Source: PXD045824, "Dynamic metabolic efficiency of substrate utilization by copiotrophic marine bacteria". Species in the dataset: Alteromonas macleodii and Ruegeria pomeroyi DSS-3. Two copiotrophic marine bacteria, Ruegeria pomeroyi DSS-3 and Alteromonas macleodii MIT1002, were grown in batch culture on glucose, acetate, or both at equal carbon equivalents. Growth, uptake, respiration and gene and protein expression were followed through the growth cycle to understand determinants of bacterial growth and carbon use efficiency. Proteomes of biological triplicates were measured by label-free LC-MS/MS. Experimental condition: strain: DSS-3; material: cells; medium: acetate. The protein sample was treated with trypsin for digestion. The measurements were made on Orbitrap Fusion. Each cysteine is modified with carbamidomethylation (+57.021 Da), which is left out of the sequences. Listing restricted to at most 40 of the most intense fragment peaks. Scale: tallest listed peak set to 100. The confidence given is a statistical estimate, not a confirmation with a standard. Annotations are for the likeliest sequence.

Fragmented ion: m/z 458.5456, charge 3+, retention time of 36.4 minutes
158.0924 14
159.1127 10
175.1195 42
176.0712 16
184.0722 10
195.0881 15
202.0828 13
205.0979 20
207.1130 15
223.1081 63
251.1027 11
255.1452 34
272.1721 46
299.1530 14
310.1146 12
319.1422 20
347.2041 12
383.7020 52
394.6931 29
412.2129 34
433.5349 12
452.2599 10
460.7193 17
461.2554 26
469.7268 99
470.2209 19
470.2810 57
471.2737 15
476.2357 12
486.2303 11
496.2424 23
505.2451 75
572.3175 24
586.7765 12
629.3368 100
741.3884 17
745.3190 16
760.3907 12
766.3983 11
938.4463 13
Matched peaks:
158.0924 y(1)-17
175.1195 y(1)
184.0722 b(3)-18
195.0881 int GH
202.0828 b(3)
223.1081 int SY-28
251.1027 int SY
255.1452 y(2)-17
272.1721 y(2)
310.1146 int DGH
383.7020 y(7)^2
412.2129 y(8)^2
460.7193 y(9)-18^2
469.7268 y(9)^2
496.2424 y(10)-18^2
505.2451 y(10)^2
572.3175 y(5)
586.7765 y(11)^2
629.3368 y(6)
766.3983 y(7)
938.4463 y(9)
Likeliest peptide: GGSYADGHGNSVPR
Reliability: confident, 99%
Error: +2.2 ppm | Species: Ruegeria pomeroyi | Neutral mass: 1372.615 Da | Residues whose order the peaks leave open: G1-S3, N10-V12